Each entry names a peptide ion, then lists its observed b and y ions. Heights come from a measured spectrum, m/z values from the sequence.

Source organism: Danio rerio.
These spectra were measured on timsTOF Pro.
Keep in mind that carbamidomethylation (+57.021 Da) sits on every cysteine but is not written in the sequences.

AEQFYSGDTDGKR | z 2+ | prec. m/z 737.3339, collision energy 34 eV
Mz:201.087 int:405 ion:b2
Mz:329.146 int:594 ion:b3
Mz:360.235 int:637 ion:y3
Mz:475.262 int:463 ion:y4
Mz:476.214 int:999 ion:b4
Mz:576.310 int:565 ion:y5
Mz:639.277 int:463 ion:b5
Mz:691.337 int:463 ion:y6
Mz:726.309 int:261 ion:b6
Mz:748.358 int:565 ion:y7
Mz:835.390 int:579 ion:y8
Mz:998.454 int:622 ion:y9
Mz:1145.522 int:362 ion:y10
Mz:1273.581 int:594 ion:y11

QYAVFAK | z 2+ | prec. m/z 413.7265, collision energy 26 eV
Mz:218.150 int:119 ion:y2
Mz:292.129 int:124 ion:b2
Mz:363.166 int:38 ion:b3
Mz:365.218 int:999 ion:y3
Mz:462.235 int:53 ion:b4
Mz:464.287 int:472 ion:y4
Mz:535.324 int:606 ion:y5
Mz:609.303 int:101 ion:b5
Mz:680.340 int:79 ion:b6
Mz:698.387 int:137 ion:y6

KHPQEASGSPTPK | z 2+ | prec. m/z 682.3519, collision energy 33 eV
Mz:244.166 int:999 ion:y2
Mz:266.161 int:621 ion:b2
Mz:345.213 int:110 ion:y3
Mz:363.214 int:219 ion:b3
Mz:442.266 int:889 ion:y4
Mz:491.272 int:463 ion:b4
Mz:529.298 int:402 ion:y5
Mz:586.320 int:548 ion:y6
Mz:673.352 int:512 ion:y7
Mz:691.352 int:475 ion:b6
Mz:744.389 int:122 ion:y8
Mz:778.384 int:268 ion:b7
Mz:835.406 int:341 ion:b8
Mz:873.431 int:256 ion:y9
Mz:922.438 int:256 ion:b9
Mz:1001.490 int:292 ion:y10
Mz:1098.543 int:487 ion:y11
Mz:1120.538 int:378 ion:b11

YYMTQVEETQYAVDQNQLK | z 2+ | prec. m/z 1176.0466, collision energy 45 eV
Mz:260.197 int:545 ion:y2
Mz:327.134 int:436 ion:b2
Mz:388.255 int:545 ion:y3
Mz:458.174 int:164 ion:b3
Mz:502.298 int:781 ion:y4
Mz:559.222 int:872 ion:b4
Mz:630.357 int:581 ion:y5
Mz:687.281 int:636 ion:b5
Mz:745.384 int:890 ion:y6
Mz:786.349 int:236 ion:b6
Mz:844.452 int:926 ion:y7
Mz:915.392 int:999 ion:b7
Mz:915.489 int:164 ion:y8
Mz:1044.434 int:636 ion:b8
Mz:1078.553 int:327 ion:y9
Mz:1145.482 int:381 ion:b9
Mz:1206.611 int:781 ion:y10
Mz:1273.541 int:200 ion:b10
Mz:1565.744 int:164 ion:y13

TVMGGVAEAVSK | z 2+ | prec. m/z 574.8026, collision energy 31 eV
Mz:201.123 int:160 ion:b2
Mz:234.145 int:146 ion:y2
Mz:332.164 int:123 ion:b3
Mz:333.213 int:254 ion:y3
Mz:389.185 int:207 ion:b4
Mz:404.250 int:693 ion:y4
Mz:446.207 int:81 ion:b5
Mz:533.293 int:468 ion:y5
Mz:545.275 int:131 ion:b6
Mz:604.330 int:999 ion:y6
Mz:703.398 int:327 ion:y7
Mz:745.355 int:235 ion:b8
Mz:760.420 int:220 ion:y8
Mz:816.392 int:71 ion:b9
Mz:817.441 int:353 ion:y9
Mz:948.482 int:86 ion:y10
Mz:1047.550 int:173 ion:y11

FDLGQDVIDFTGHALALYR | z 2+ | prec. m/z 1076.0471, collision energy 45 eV
Mz:433.208 int:795 ion:b4
Mz:451.266 int:408 ion:y3
Mz:522.303 int:204 ion:y4
Mz:561.267 int:816 ion:b5
Mz:635.388 int:897 ion:y5
Mz:676.294 int:897 ion:b6
Mz:706.425 int:714 ion:y6
Mz:775.362 int:591 ion:b7
Mz:843.484 int:632 ion:y7
Mz:888.446 int:999 ion:b8
Mz:900.505 int:489 ion:y8
Mz:1001.553 int:184 ion:y9
Mz:1003.473 int:530 ion:b9
Mz:1148.621 int:224 ion:y10
Mz:1263.648 int:265 ion:y11
Mz:1376.732 int:245 ion:y12

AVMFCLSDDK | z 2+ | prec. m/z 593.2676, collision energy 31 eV
Mz:262.140 int:922 ion:y2
Mz:302.153 int:417 ion:b3
Mz:377.167 int:626 ion:y3
Mz:449.222 int:318 ion:b4
Mz:464.199 int:483 ion:y4
Mz:577.283 int:834 ion:y5
Mz:609.252 int:571 ion:b5
Mz:737.313 int:999 ion:y6
Mz:884.382 int:505 ion:y7
Mz:1015.422 int:285 ion:y8

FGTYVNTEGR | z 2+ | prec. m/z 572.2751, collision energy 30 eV
Mz:205.097 int:166 ion:b2
Mz:232.140 int:275 ion:y2
Mz:306.145 int:461 ion:b3
Mz:361.183 int:525 ion:y3
Mz:462.231 int:999 ion:y4
Mz:469.208 int:263 ion:b4
Mz:568.277 int:58 ion:b5
Mz:576.274 int:615 ion:y5
Mz:675.342 int:224 ion:y6
Mz:682.320 int:141 ion:b6
Mz:838.405 int:429 ion:y7
Mz:939.453 int:141 ion:y8
Mz:996.474 int:230 ion:y9

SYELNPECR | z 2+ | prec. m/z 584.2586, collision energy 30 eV
Mz:251.103 int:337 ion:b2
Mz:380.145 int:908 ion:b3
Mz:464.192 int:999 ion:y3
Mz:561.245 int:818 ion:y4
Mz:675.288 int:856 ion:y5
Mz:788.372 int:649 ion:y6
Mz:917.415 int:506 ion:y7

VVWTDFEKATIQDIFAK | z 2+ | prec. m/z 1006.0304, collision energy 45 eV
Mz:218.150 int:44 ion:y2
Mz:365.218 int:534 ion:y3
Mz:385.223 int:349 ion:b3
Mz:478.302 int:999 ion:y4
Mz:486.271 int:306 ion:b4
Mz:593.329 int:271 ion:y5
Mz:601.298 int:97 ion:b5
Mz:721.388 int:407 ion:y6
Mz:748.366 int:160 ion:b6
Mz:834.472 int:141 ion:y7
Mz:877.409 int:44 ion:b7
Mz:935.520 int:112 ion:y8
Mz:1005.504 int:247 ion:b8
Mz:1006.557 int:466 ion:y9
Mz:1076.541 int:175 ion:b9
Mz:1134.652 int:422 ion:y10
Mz:1177.589 int:112 ion:b10
Mz:1263.694 int:281 ion:y11
Mz:1410.763 int:49 ion:y12
Mz:1418.731 int:145 ion:b12

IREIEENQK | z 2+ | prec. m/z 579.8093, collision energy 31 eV
Mz:275.171 int:198 ion:y2
Mz:389.214 int:389 ion:y3
Mz:399.235 int:69 ion:b3
Mz:512.319 int:854 ion:b4
Mz:518.257 int:275 ion:y4
Mz:641.362 int:999 ion:b5
Mz:647.299 int:206 ion:y5
Mz:760.384 int:76 ion:y6
Mz:770.404 int:953 ion:b6
Mz:884.447 int:488 ion:b7
Mz:889.426 int:282 ion:y7
Mz:1012.506 int:724 ion:b8